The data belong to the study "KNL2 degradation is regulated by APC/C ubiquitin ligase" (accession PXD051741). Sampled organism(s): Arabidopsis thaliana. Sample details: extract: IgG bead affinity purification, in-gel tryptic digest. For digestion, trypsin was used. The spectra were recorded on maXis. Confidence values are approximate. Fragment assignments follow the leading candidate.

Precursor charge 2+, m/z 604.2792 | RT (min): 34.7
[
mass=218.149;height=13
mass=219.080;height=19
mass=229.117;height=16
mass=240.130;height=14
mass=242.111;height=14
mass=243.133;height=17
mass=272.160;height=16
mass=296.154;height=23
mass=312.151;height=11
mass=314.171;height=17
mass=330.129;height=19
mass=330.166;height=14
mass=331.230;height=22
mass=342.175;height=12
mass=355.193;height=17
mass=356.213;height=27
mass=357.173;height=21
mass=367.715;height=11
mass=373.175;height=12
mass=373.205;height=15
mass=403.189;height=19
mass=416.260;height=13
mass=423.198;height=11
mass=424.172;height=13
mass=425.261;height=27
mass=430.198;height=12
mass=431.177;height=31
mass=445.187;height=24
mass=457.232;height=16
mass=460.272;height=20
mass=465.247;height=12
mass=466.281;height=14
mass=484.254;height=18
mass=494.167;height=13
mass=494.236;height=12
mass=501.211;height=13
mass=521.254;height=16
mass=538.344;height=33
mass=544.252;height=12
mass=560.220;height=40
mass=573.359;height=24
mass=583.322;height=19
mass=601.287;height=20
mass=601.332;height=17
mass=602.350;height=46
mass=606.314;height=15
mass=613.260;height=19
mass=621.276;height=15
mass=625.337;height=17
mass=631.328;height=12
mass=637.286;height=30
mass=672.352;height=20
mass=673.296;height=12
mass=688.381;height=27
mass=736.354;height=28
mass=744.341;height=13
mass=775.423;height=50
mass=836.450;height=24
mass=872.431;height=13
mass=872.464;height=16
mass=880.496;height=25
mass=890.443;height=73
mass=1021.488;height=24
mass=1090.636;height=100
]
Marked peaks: 218.149: y2 +AK | 331.230: y3 +L | 460.272: y4 +E | 573.359: y5 +L | 688.381: y6 +D | 775.423: y7 +S | 890.443: y8 +D | 1021.488: y9 +M | 872.431: y8-H2O
What it could be:
- ADMDSDLELAK, confident, 99%
Elemental formula: C49H82N12O21S
Theoretical neutral mass: 1206.5438 Da
Precursor error: +0.0 ppm
Backbone bonds with an ion: 8 of 10
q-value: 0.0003
Organism: Arabidopsis thaliana